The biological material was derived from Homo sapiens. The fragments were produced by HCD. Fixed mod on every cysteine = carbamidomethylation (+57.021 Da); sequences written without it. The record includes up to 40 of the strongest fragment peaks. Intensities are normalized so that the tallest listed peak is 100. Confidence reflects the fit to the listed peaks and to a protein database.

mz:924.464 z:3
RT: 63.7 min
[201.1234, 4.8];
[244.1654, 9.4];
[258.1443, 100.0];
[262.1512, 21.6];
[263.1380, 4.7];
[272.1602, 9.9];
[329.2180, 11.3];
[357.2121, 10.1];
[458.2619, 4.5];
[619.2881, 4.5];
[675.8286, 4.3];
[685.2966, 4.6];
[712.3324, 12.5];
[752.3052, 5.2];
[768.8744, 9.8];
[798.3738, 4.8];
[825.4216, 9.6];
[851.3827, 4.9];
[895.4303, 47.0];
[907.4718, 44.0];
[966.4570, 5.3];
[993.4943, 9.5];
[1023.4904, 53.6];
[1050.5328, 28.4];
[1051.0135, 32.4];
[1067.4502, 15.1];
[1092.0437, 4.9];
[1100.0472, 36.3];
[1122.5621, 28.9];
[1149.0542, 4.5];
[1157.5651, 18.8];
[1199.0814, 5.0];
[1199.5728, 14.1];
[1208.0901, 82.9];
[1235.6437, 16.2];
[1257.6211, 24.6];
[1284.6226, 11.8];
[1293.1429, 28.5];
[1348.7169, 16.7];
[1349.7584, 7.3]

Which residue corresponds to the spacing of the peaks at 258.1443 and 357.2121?
Here the gap is 99.0678, a match for valine (V) with its residue mass of 99.0684.

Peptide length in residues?
The peptide has 26 residues.

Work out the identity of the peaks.
* 262.15 = y2
* 685.30 = y5
* 798.37 = y6
* 895.43 = y7
* 1023.49 = y9
* 1122.56 = y10
* 1235.64 = y11
* 1348.72 = y12
* 907.47 = y16++
* 993.49 = y18++
* 1100.05 = y20++
* 1157.57 = y21++
* 1208.09 = y22++
* 1257.62 = y23++
* 1293.14 = y24++
* 258.14 = b3
* 357.21 = b4
* 458.26 = b5
* 712.33 = b14++
* 768.87 = b15++
* 825.42 = b16++
* 1149.05 = y21-NH3++
* 1199.08 = y22-H2O++
* 1199.57 = y22-NH3++
* 1284.62 = y24-NH3++
* 329.22 = a4
* 201.12 = int. VT
* 272.16 = int. AVT

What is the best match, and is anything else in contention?
SVAVTDVNGDGRHDLLVGAPLYMESR
Match probability: 0.99
Close rivals: -

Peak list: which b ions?
b3, b4, b5, b14, b15 and b16.

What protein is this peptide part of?
Integrin alpha-IIb (ITGA2B, P08514), residues 323 to 348.

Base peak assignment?
You are looking at b3 at m/z 258.1443, which corresponds to the first 3 residues (SVA), charge 1+.

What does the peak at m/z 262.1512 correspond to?
mz=262.1512; ion=y2; description=the last 2 residues (SR), charge 1+